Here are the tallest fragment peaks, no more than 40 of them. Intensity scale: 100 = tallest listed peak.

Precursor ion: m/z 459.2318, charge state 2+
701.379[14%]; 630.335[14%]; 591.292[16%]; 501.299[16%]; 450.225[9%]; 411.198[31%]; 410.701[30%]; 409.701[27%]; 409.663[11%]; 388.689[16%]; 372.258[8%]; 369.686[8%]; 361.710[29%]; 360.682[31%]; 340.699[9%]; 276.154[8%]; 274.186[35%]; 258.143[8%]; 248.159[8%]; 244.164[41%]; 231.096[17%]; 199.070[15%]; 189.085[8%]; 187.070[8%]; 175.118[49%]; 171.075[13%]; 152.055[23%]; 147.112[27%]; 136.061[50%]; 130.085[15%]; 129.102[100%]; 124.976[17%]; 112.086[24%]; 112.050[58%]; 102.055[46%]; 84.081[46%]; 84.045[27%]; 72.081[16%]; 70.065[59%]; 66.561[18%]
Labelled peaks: 147.112 y_1 +K; 244.164 y_2 +P; 372.258 y_3 +K; 501.299 y_4 +E; 630.335 y_5 +E; 701.379 y_6 +A; 129.102 y_1-H2O; 130.085 y_1-NH3; 199.070 b_2-H2O; 102.055 a_1; 189.085 a_2; 450.225 precursor-H2O^2; 70.065 imm(P); 84.045 imm(E-H2O); 84.081 imm(K-NH3)
Best candidate: ESAEEKPK (prob. 99%)
PTMs: none
Molecular formula: C38H64N10O16
Precursor error: -1.2 ppm
Matched intensity: 44%
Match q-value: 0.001
Protein's organism: Rattus norvegicus

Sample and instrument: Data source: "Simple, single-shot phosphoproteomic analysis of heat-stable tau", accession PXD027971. Species listed for the study: Macaca mulatta and Rattus norvegicus. The digestion used trypsin. Spectra from Q Exactive.